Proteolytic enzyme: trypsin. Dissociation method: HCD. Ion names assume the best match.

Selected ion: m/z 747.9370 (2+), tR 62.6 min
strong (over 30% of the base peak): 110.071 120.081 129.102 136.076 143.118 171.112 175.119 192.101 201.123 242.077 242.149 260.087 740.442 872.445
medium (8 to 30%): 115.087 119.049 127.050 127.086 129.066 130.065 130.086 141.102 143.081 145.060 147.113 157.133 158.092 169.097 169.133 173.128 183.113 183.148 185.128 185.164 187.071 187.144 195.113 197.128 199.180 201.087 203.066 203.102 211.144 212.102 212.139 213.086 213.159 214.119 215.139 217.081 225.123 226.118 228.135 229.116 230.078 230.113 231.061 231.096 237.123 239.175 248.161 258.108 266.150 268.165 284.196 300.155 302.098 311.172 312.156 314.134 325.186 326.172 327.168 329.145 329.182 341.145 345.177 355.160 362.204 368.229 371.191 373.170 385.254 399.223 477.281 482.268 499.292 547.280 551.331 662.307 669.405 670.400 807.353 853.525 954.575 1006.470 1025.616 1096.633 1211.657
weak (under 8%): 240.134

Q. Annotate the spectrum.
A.
143.12 → a(2)
158.09 → y(1)-NH3
171.11 → b(2)
175.12 → y(1)
242.15 → internal-IAG
258.11 → internal-DAA
284.20 → b(3)
300.16 → internal-LDA
325.19 → internal-LNP
368.23 → y(3)-NH3
371.19 → internal-LDAA
385.25 → y(3)
399.22 → b(4)
482.27 → y(4)-NH3
499.29 → y(4)
669.41 → y(6)
740.44 → y(7)
853.53 → y(8)
954.58 → y(9)
1025.62 → y(10)
1096.63 → y(11)
1211.66 → y(12)

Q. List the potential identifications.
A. AVLDAATIAGLNPLR (confident)

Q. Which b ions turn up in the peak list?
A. b2, b3 and b4.

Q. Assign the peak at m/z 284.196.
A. m/z 284.196 represents b(3), namely the first 3 residues (AVL), charge 1+.